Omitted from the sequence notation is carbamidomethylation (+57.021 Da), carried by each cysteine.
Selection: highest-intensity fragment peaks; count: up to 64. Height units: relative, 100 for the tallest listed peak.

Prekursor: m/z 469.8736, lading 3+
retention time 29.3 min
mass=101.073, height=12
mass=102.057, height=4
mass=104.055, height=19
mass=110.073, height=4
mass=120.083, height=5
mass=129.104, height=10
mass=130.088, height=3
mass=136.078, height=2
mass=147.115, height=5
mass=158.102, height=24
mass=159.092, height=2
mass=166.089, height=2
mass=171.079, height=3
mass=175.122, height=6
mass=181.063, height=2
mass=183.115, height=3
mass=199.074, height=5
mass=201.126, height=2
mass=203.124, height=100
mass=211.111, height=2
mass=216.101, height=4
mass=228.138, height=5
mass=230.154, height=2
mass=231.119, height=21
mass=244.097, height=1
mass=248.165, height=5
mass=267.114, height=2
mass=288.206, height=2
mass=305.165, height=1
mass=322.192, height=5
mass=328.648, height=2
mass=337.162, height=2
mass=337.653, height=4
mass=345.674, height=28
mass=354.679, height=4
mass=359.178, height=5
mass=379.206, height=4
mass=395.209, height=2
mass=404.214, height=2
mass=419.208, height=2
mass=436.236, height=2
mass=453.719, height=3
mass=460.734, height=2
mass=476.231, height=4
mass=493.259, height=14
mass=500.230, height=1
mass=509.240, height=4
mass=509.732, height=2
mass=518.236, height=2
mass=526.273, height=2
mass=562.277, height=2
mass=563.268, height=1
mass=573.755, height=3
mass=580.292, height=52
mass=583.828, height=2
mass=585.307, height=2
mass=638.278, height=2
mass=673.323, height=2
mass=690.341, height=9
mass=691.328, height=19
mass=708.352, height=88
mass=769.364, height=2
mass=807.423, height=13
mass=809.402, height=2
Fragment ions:
147.115 y1
248.165 y2
379.206 y3
526.273 y4
769.364 y6
453.719 y7^2
518.236 y8^2
244.097 b2
129.104 y1-H2O
130.088 y1-NH3
230.154 y2-H2O
509.240 y4-NH3
509.732 y8-NH3^2
573.755 y9-H2O^2
638.278 y10-H2O^2
216.101 a2
102.057 imm. E
104.055 imm. M
110.073 imm. H
120.083 imm. F
Best candidate: NEEEHNEFMTK
Certainty: very likely, 90%
Mods: none
Formula: C58H86N16O23S
Calculated mass: 1406.5772 Da
Share of listed intensity explained: 16%
Bond coverage: 8 of 10
Taxon: Carnobacterium divergens
Residues the ladder does not order: N1-E2, N6-E7
Probably co-isolated: MVQSGNFR (2+, m/z 469.74): y1 175.122, b2 231.119, y2 322.192, b3 359.178, y3 436.236, y4 493.259, y5 580.292, y6 708.352, y7 807.423

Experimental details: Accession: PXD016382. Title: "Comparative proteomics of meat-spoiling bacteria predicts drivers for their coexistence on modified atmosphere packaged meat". Sample conditions: material: bacterial cells; medium: meat simulation medium; time: exponential growth phase. The proteins had been digested by trypsin. Which instrument and fragmentation? Q Exactive HF-X and HCD.